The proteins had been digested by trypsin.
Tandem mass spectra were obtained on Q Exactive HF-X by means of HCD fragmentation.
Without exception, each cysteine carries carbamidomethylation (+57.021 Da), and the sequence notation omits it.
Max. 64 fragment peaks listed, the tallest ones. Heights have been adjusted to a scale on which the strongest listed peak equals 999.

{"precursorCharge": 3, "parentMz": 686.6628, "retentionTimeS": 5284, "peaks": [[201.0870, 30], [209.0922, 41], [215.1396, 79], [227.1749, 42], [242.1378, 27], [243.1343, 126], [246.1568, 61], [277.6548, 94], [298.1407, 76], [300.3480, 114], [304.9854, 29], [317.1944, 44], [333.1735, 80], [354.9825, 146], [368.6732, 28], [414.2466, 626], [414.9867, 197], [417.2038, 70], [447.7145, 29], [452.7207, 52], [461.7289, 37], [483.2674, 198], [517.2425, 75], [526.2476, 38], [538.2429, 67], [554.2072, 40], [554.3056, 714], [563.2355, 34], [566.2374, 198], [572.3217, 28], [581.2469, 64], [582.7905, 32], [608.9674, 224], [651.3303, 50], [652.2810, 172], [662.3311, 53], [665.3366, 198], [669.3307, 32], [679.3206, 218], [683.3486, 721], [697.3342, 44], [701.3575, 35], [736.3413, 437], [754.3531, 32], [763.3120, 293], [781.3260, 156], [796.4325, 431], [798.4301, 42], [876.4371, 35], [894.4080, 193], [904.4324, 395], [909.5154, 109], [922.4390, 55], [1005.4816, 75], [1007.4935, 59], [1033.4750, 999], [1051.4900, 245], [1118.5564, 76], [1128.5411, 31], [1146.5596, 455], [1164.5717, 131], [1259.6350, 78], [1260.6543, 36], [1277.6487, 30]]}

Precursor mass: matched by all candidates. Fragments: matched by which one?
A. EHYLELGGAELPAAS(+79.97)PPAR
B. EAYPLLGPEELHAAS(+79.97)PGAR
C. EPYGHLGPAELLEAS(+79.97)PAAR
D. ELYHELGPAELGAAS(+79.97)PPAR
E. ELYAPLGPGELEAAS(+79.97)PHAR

C. The number of matched b and y ions is 1 for A, 2 for B, 18 for C, 2 for D and 2 for E.

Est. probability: 99%
Fragment ions: 246.1568 [y2], 317.1944 [y3], 414.2466 [y4], 581.2469 [y5], 652.2810 [y6], 781.3260 [y7], 894.4080 [y8], 447.7145 [y8++], 1007.4935 [y9], 697.3342 [b6], 754.3531 [b7], 922.4390 [b9], 461.7289 [b9++], 1051.4900 [b10], 526.2476 [b10++], 1164.5717 [b11], 582.7905 [b11++], 1277.6487 [b12], 483.2674 [y5-H3PO4], 563.2355 [y5-H2O], 242.1378 [y5-H3PO4++], 554.3056 [y6-H3PO4], 277.6548 [y6-H3PO4++], 683.3486 [y7-H3PO4], 763.3120 [y7-H2O], 796.4325 [y8-H3PO4], 909.5154 [y9-H3PO4], 209.0922 [b2-H2O], 566.2374 [b5-H2O], 679.3206 [b6-H2O], 736.3413 [b7-H2O], 368.6732 [b7-H2O++], 417.2038 [b8-H2O++], 904.4324 [b9-H2O], 452.7207 [b9-H2O++], 1033.4750 [b10-H2O], 517.2425 [b10-H2O++], 1146.5596 [b11-H2O], 1259.6350 [b12-H2O], 201.0870 [int(AE)], 215.1396 [int(EL-CO)], 227.1749 [int(LL)], 243.1343 [int(EL)], 298.1407 [int(PAE)]